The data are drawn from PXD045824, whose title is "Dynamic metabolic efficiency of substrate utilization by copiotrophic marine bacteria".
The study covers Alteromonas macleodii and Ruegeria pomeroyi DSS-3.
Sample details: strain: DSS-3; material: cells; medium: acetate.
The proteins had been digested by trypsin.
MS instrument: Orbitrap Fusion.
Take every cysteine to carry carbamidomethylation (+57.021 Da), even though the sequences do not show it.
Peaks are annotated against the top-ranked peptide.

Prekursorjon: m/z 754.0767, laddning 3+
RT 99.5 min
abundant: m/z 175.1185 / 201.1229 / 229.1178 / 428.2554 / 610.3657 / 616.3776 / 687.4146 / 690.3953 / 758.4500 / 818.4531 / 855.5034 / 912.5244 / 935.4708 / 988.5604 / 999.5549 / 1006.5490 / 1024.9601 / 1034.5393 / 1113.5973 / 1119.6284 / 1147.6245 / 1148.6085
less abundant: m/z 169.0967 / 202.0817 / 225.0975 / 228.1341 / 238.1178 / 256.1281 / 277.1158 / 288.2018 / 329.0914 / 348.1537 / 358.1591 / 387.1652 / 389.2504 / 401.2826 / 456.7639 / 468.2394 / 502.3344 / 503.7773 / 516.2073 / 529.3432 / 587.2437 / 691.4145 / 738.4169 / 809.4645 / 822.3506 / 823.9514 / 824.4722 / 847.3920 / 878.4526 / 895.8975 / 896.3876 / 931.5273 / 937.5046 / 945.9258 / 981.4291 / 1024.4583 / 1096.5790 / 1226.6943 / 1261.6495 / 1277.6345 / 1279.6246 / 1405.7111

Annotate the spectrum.
y1 +R 175.1185 | y2 +L 288.2018 | y3 +L 401.2826 | y4 +Q 529.3432 | y5 +S 616.3776 | y6 +A 687.4146 | y7 +A 758.4500 | y8 +P 855.5034 | y8++ 428.2554 | y9 +G 912.5244 | y9++ 456.7639 | y10 +S 999.5549 | y11 +N 1113.5973 | b8 878.4526 | b9 +G 935.4708 | b9++ 468.2394 | b10 +V 1034.5393 | b11 +I 1147.6245 | b14 +NSG 1405.7111 | y11-NH3 1096.5790 | a10 1006.5490 | a11 1119.6284 | internal PA 169.0967 | internal NS 202.0817 | internal IN 228.1341

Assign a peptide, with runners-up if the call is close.
RPVFYTGGGVINSGPAASQLLR
Posterior probability: 99%
Alternative assignments: none found

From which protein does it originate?
Acetolactate synthase (ilvB, Q3V7J4, Ruegeria pomeroyi), residues 206 to 227.

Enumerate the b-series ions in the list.
b8, b9, b10, b11 and b14.

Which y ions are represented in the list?
y1, y2, y3, y4, y5, y6, y7, y8, y9, y10 and y11.

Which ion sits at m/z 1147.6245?
mz=1147.6245; ion=b11; description=the first 11 residues (RPVFYTGGGVI), charge 1+